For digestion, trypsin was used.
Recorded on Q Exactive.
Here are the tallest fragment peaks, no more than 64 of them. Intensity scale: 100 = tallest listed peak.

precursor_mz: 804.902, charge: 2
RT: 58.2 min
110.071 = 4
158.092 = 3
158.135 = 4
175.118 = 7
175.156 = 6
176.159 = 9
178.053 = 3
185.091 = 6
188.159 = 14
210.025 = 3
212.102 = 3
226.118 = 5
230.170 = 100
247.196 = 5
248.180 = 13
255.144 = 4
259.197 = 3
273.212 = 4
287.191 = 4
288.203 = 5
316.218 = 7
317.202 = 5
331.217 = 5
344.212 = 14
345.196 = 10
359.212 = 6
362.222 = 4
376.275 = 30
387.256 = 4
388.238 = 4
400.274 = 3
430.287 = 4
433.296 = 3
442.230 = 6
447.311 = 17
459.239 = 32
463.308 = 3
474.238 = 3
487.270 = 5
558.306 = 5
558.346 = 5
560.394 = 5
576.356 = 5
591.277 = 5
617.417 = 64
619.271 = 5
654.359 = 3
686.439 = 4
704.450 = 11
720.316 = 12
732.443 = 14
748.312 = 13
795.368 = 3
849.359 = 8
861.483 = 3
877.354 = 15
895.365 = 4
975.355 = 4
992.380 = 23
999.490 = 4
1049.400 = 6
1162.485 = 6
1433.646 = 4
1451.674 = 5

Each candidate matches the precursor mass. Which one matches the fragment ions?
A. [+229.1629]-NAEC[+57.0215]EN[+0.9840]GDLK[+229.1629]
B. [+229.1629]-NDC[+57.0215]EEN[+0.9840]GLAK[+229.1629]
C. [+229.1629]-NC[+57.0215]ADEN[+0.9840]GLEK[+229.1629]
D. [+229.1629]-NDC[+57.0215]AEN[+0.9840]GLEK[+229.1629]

B fits best. Matched b and y ions stand at 2 for A, 14 for B, 2 for C and 4 for D.

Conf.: 0.99
Fragment matches: y1 at 376.275, y2 at 447.311, y3 at 560.394, y4 at 617.417, y5 at 732.443, y6 at 861.483, b1 at 344.212, b2 at 459.239, b3 at 619.271, b4 at 748.312, b5 at 877.354, b6 at 992.380, b7 at 1049.400, b8 at 1162.485, y2-NH3 at 430.287, b6-NH3 at 975.355, a1 at 316.218, a3 at 591.277, a4 at 720.316, a5 at 849.359, whole tag at 230.170